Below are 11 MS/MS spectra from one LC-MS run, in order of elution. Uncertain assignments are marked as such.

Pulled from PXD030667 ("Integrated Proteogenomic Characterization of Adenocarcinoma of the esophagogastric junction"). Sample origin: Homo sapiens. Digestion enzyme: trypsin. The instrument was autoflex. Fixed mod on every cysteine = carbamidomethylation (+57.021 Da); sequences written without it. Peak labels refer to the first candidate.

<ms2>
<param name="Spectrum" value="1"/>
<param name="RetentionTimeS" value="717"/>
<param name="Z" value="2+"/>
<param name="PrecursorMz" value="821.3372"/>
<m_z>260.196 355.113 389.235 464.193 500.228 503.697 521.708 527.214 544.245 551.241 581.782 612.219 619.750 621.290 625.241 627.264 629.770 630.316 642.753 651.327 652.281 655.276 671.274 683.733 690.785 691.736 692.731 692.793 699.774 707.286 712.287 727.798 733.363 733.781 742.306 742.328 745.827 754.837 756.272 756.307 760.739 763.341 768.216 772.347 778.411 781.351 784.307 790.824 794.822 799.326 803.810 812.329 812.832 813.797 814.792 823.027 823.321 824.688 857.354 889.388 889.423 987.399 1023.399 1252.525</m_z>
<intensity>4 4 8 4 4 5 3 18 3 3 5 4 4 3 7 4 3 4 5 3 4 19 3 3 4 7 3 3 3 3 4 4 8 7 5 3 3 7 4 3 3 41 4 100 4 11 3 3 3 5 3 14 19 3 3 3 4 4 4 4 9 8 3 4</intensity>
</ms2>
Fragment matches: {"260.196": "y2", "389.235": "y3", "733.363": "y6", "987.399": "y8", "1252.525": "y10", "527.214": "b5", "655.276": "b6", "742.306": "b7", "691.736": "b12++", "889.423": "y8-H3PO4", "621.290": "y11-H3PO4++", "642.753": "b12-H3PO4++", "772.347": "precursor-H3PO4++", "812.329": "precursor-H2O++", "812.832": "precursor-NH3++"}
Best candidate: STNSHQSS(+79.97)TENELK
Estimated confidence: high, 90%
Next best: STNSHQS(+79.97)STENELK (very low, 5%)
The peaks do not settle the modification site.

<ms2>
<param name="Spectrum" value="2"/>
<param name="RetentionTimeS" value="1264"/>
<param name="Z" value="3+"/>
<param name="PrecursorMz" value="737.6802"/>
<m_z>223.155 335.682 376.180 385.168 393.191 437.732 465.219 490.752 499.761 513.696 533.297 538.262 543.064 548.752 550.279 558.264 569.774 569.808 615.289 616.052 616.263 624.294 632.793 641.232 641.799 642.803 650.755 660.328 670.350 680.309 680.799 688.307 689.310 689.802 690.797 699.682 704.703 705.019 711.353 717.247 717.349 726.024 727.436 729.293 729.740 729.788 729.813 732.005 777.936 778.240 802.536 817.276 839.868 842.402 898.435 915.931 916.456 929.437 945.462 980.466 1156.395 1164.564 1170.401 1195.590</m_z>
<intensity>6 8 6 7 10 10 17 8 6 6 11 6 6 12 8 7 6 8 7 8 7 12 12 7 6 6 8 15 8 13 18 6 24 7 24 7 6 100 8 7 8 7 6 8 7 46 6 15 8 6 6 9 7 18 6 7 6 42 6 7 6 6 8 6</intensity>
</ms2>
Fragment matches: {"533.297": "y5", "670.350": "y6", "335.682": "y6++", "393.191": "y7++", "842.402": "y8", "929.437": "y9", "465.219": "y9++", "558.264": "y11++", "548.752": "b9++", "641.799": "b11++", "839.868": "b15++", "499.761": "b9-H3PO4++", "632.793": "b11-H2O++", "705.019": "precursor-H3PO4+++", "732.005": "precursor-NH3+++"}
Best candidate: RKTDTVVES(+79.97)SVSGDHSGTLR
Estimated confidence: low, 45%
Next best: RKT(+79.97)DTVVESSVSGDHSGTLR (very low, 25%); RKTDT(+79.97)VVESSVSGDHSGTLR (very low, 20%)
The peaks do not settle the modification site.

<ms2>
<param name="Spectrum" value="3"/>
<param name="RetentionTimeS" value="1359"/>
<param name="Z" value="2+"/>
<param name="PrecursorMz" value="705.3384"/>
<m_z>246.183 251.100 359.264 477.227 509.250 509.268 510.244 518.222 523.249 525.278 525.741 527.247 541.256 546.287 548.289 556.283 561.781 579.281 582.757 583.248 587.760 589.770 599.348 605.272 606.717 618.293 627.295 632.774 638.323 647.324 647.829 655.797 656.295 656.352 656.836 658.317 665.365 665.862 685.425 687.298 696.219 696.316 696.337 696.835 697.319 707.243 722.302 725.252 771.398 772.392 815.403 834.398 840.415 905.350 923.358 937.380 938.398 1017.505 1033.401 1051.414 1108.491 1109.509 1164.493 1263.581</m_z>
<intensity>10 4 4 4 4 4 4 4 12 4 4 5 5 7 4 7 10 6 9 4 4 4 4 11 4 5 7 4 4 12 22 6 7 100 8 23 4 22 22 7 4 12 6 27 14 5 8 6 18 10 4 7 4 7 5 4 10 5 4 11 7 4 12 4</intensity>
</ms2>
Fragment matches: {"246.183": "y2", "359.264": "y3", "685.425": "y6", "561.781": "y9++", "647.829": "y11++", "725.252": "b6", "923.358": "b8", "1051.414": "b9", "1164.493": "b10", "582.757": "b10++", "1263.581": "b11", "834.398": "y7-H2O", "627.295": "b6-H3PO4", "707.243": "b6-H2O", "905.350": "b8-H2O", "1033.401": "b9-H2O", "477.227": "b9-H3PO4++", "656.352": "precursor-H3PO4++", "696.337": "precursor-H2O++", "696.835": "precursor-NH3++"}
Best candidate: DATNRS(+79.97)PTQIVK
Estimated confidence: high, 90%
Next best: DAT(+79.97)NRSPTQIVK (very low, 10%)
The peaks do not settle the modification site.

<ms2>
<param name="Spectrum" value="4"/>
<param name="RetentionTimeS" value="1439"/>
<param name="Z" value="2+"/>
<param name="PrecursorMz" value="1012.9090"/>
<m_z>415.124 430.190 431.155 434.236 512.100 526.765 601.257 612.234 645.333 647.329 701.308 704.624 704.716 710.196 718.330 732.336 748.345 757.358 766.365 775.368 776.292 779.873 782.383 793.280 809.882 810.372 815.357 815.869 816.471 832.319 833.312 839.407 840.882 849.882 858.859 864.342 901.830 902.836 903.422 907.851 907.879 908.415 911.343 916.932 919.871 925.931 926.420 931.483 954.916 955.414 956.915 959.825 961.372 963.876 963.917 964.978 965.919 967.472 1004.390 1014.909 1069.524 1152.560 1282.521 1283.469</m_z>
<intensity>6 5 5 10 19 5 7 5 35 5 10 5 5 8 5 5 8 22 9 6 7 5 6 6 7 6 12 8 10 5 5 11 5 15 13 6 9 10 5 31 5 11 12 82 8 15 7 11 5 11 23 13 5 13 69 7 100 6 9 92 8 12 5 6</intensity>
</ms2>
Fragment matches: {"434.236": "y3", "645.333": "y5", "782.383": "y6", "839.407": "y7", "967.472": "y8", "1152.560": "y10", "757.358": "y13++", "512.100": "b4", "710.196": "b6", "748.345": "y13-H2O++", "612.234": "b6-H3PO4", "832.319": "b8-H3PO4", "1282.521": "b12-H3PO4", "963.917": "precursor-H3PO4++", "1004.390": "precursor-NH3++"}
Best candidate: NDS(+79.97)DPTYGQQGHPNTWK
Estimated confidence: very high, 99%

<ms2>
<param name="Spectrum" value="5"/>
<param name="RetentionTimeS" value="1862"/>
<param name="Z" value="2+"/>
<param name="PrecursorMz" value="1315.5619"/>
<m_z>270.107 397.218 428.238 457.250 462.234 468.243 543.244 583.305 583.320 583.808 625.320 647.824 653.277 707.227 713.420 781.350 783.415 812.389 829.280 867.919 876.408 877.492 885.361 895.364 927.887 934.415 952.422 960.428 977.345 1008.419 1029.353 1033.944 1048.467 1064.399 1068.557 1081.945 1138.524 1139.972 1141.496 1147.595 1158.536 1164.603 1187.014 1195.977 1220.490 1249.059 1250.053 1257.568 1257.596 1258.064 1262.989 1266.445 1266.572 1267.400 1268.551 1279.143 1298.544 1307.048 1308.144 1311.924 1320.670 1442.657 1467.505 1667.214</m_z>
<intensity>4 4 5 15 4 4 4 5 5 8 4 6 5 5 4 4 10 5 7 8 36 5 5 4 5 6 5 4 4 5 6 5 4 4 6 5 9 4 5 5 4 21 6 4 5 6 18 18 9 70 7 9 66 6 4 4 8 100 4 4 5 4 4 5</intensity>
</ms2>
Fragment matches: {"457.250": "y4", "1164.603": "y10", "876.408": "y15++", "1081.945": "y18++", "1187.014": "y20++", "468.243": "b4", "1266.445": "b10", "1147.595": "y10-NH3", "1008.419": "y17-H2O++", "1266.572": "precursor-H3PO4++", "1307.048": "precursor-NH3++"}
Best candidate: QEPIES(+79.97)DEEEAEPPREVEPGQR
Estimated confidence: high, 90%

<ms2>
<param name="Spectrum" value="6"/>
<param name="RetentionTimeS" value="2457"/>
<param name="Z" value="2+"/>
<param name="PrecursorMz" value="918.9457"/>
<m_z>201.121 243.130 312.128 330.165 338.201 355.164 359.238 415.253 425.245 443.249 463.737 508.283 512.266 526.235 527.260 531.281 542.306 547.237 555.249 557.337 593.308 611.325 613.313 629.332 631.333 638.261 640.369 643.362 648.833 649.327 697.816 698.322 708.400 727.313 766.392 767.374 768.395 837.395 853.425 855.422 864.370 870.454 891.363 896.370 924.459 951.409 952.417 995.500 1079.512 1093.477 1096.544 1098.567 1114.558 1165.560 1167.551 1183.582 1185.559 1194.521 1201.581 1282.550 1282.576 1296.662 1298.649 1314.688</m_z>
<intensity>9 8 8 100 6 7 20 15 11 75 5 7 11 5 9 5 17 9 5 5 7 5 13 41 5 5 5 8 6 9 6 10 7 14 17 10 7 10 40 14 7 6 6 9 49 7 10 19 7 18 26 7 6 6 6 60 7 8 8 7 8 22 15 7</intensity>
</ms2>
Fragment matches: {"359.238": "y3", "526.235": "y4", "727.313": "y6", "864.370": "y7", "951.409": "y8", "1093.477": "y10", "547.237": "y10++", "1194.521": "y11", "697.816": "y13++", "201.121": "b2", "330.165": "b3", "443.249": "b4", "643.362": "b6", "542.306": "y5-H3PO4", "629.332": "y6-H3PO4", "766.392": "y7-H3PO4", "853.425": "y8-H3PO4", "924.459": "y9-H3PO4", "995.500": "y10-H3PO4", "1096.544": "y11-H3PO4", "1183.582": "y12-H3PO4", "1296.662": "y13-H3PO4", "648.833": "y13-H3PO4++", "415.253": "a4", "312.128": "int(SHS)", "698.322": "y13++ isotope"}
Best candidate: SLEIISTAASHSNS(+79.97)AIR
Estimated confidence: very high, 98%

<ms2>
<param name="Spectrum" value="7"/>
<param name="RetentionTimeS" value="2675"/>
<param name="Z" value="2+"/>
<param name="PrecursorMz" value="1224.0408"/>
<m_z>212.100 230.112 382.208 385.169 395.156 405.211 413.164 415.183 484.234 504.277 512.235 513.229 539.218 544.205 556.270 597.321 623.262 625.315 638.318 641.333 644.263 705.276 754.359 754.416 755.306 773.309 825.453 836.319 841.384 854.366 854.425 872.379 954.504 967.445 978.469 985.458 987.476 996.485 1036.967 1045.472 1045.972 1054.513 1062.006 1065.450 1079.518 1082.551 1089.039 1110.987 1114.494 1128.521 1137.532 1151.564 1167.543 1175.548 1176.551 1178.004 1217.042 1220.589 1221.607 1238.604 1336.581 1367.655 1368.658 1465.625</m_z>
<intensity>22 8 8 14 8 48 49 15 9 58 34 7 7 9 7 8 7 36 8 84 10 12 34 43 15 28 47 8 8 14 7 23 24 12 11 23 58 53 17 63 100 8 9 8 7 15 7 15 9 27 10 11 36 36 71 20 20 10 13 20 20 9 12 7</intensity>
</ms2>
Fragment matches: -
Best candidate: unidentified

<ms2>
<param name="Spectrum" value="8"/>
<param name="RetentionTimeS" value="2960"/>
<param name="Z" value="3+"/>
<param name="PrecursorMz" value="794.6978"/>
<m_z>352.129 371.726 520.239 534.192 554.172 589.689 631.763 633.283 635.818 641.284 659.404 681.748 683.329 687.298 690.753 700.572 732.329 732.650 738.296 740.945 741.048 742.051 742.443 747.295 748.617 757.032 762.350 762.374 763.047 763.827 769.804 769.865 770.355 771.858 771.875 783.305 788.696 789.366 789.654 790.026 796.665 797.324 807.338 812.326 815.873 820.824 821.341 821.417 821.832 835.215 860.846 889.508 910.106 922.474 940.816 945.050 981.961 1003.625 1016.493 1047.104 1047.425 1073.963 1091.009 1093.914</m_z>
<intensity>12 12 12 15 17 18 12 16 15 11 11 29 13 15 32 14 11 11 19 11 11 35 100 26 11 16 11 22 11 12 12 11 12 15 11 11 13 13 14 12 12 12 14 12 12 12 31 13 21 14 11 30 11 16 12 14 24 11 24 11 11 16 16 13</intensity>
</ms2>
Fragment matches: {"742.443": "y8", "371.726": "y8++", "889.508": "y9", "635.818": "y12++", "690.753": "b12++", "747.295": "b13++", "820.824": "b14++", "732.329": "b7-NH3", "681.748": "b12-H2O++", "738.296": "b13-H2O++", "812.326": "b14-NH3++", "860.846": "b15-NH3++", "788.696": "precursor-H2O+++"}
Best candidate: AVTPENHESM(+15.99)TS(+79.97)IFPSAAVGLK
Estimated confidence: very low, 20%
Next best: AVTPENHES(+79.97)M(+15.99)TSIFPSAAVGLK (very low, 20%); AVTPENHESM(+15.99)T(+79.97)SIFPSAAVGLK (very low, 10%); AVT(+79.97)PENHESM(+15.99)TSIFPSAAVGLK (very low, 10%); none of these (low, 40%)
The peaks do not settle the modification site.

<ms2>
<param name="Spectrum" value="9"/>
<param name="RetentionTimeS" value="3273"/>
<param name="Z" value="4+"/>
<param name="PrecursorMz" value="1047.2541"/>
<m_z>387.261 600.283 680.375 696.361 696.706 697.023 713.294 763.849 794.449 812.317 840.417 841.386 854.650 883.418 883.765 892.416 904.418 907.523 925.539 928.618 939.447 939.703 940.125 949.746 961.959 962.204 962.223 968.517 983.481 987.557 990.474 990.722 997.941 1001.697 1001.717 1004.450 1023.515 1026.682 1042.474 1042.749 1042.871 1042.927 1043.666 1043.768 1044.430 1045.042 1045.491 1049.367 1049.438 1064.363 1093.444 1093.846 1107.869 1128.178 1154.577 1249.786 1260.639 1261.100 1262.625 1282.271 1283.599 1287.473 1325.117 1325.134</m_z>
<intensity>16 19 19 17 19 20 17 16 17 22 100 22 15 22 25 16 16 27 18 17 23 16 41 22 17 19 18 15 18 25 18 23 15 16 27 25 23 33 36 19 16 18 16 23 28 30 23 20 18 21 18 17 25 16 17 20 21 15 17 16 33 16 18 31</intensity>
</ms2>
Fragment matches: {"840.417": "y24+++", "883.418": "y25+++", "939.447": "y27+++", "1093.846": "y31+++", "1282.271": "y37+++", "961.959": "y37++++", "907.523": "b9", "1154.577": "b11", "1042.749": "precursor-H2O++++", "962.204": "y37++++ isotope"}
Best candidate: EVLPGALQVCSSEPAEPPGTPPASHSHLDAAPLPTVVY(+79.97)SK
Estimated confidence: low, 45%
Next best: none of these (low, 55%)

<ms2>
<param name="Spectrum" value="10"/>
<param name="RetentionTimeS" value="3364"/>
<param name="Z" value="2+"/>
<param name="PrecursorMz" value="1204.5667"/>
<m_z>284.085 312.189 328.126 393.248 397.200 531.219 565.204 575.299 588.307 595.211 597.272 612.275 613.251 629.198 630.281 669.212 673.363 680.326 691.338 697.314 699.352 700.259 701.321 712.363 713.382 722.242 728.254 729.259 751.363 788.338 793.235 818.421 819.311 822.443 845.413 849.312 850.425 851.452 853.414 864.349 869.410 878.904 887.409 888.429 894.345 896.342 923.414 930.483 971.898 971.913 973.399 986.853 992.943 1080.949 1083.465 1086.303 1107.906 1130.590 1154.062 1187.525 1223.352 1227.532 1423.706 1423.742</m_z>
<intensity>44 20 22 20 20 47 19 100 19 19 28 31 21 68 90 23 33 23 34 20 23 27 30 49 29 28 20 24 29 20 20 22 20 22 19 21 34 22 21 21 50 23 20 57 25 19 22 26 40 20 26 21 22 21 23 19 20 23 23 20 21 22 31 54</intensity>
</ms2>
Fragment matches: {"673.363": "y6", "930.483": "y8", "1423.742": "y13", "712.363": "y13++", "629.198": "b5", "728.254": "b6", "531.219": "b5-H3PO4", "630.281": "b6-H3PO4", "701.321": "b7-H3PO4", "887.409": "b9-H3PO4", "393.248": "int(VPPV)"}
Best candidate: AQS(+79.97)FDVASVPPVAEWAVPQSSR
Estimated confidence: high, 90%

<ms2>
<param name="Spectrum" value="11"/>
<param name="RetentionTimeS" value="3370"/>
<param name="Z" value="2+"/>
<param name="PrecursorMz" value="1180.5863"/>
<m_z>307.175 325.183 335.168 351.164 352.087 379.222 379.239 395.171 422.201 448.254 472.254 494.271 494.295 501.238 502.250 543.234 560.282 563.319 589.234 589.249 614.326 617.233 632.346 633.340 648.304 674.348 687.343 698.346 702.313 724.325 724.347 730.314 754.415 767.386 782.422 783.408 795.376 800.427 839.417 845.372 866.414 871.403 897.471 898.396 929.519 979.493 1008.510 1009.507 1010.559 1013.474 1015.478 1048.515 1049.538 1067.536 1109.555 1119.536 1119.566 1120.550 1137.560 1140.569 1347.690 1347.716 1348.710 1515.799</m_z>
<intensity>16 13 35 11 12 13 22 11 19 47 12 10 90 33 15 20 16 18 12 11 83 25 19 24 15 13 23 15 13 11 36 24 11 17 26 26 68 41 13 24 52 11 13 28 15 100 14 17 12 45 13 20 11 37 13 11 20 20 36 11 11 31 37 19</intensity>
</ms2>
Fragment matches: {"494.295": "y5", "845.372": "y8", "1013.474": "y10", "325.183": "b3", "472.254": "b4", "724.347": "b6", "795.376": "b7", "866.414": "b8", "979.493": "b9", "1137.560": "b11", "1347.716": "b13", "674.348": "b13++", "1515.799": "b15", "563.319": "y6-H3PO4", "730.314": "y7-H2O", "898.396": "y9-H2O", "1009.507": "y20-H2O++", "307.175": "b3-H2O", "1048.515": "b10-H2O", "1119.566": "b11-H2O", "1120.550": "b11-NH3", "560.282": "b11-H2O++", "767.386": "a7", "352.087": "int(PSS(+79.97))", "617.233": "int(PAPSS(+79.97)P)", "1348.710": "b13 isotope"}
Best candidate: NPLFDHAALSAPLPAPSS(+79.97)PPALP
Estimated confidence: high, 95%